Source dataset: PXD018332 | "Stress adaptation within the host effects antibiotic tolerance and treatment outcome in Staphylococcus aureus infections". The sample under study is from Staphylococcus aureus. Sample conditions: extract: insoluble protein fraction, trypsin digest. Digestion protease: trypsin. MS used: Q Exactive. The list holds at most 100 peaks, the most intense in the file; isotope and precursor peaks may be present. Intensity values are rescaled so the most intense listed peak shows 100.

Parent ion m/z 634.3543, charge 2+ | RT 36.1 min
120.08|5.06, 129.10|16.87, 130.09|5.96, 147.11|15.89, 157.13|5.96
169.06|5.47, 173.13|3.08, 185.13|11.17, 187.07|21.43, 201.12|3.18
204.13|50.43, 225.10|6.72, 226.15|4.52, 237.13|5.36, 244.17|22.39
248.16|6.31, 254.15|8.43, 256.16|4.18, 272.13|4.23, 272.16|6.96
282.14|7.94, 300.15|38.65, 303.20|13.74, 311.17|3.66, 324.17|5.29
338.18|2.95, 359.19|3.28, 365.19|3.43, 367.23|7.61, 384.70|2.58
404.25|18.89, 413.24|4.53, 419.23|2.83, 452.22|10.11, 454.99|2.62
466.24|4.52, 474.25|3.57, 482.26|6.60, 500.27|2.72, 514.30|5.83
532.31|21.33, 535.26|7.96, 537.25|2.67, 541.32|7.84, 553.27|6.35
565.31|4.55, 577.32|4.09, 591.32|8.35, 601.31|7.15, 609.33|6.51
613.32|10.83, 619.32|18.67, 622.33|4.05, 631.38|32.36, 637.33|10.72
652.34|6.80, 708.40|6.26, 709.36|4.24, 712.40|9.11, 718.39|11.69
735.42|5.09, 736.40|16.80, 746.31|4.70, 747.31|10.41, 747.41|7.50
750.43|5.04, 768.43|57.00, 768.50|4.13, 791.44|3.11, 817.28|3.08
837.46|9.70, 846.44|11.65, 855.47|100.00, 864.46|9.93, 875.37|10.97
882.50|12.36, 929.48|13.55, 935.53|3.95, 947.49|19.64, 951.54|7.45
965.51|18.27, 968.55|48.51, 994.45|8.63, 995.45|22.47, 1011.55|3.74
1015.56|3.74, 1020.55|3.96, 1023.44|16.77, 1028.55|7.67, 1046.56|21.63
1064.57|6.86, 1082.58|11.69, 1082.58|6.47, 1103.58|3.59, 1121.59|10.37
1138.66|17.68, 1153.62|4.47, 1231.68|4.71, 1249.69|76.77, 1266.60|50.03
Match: EGLLSHVQTVGK
How sure: confident, 99%
Formula: C55H94N16O18
Theoretical neutral mass: 1266.6932 Da
Share of listed intensity explained: 61%
Bond coverage: 11 of 11
Taxon: Staphylococcus aureus
Measured neutral mass: 1266.694 Da
Annotated peaks: 147.11 [y1], 204.13 [y2], 303.20 [y3], 404.25 [y4], 532.31 [y5], 631.38 [y6], 768.43 [y7], 855.47 [y8], 968.55 [y9], 541.32 [y10++], 1138.66 [y11], 187.07 [b2], 300.15 [b3], 413.24 [b4], 500.27 [b5], 637.33 [b6], 736.40 [b7], 864.46 [b8], 965.51 [b9], 1064.57 [b10], 1121.59 [b11], 129.10 [y1-H2O], 130.09 [y1-NH3], 514.30 [y5-H2O], 750.43 [y7-H2O], 837.46 [y8-H2O], 419.23 [y8-H2O++], 169.06 [b2-H2O], 282.14 [b3-H2O], 482.26 [b5-H2O], 619.32 [b6-H2O], 718.39 [b7-H2O], 846.44 [b8-H2O], 947.49 [b9-H2O], 474.25 [b9-H2O++], 1046.56 [b10-H2O], 1103.58 [b11-H2O], 272.16 [a3], 609.33 [a6], 708.40 [a7], 173.13 [int LS-CO], 201.12 [int LS], 225.10 [int SH], 237.13 [int HV], 324.17 [int SHV], 338.18 [int LSH], 365.19 [int HVQ], 452.22 [int SHVQ], 466.24 [int HVQT]
Likely interfering peptide: IAAEGLVHVETK (2+, m/z 633.86): 185.13 [b2], 248.16 [y2], 256.16 [b3], 613.32 [y5], 712.40 [y6], 791.44 [b8], 882.50 [y8], 1011.55 [y9], 1082.58 [y10], 1153.62 [y11]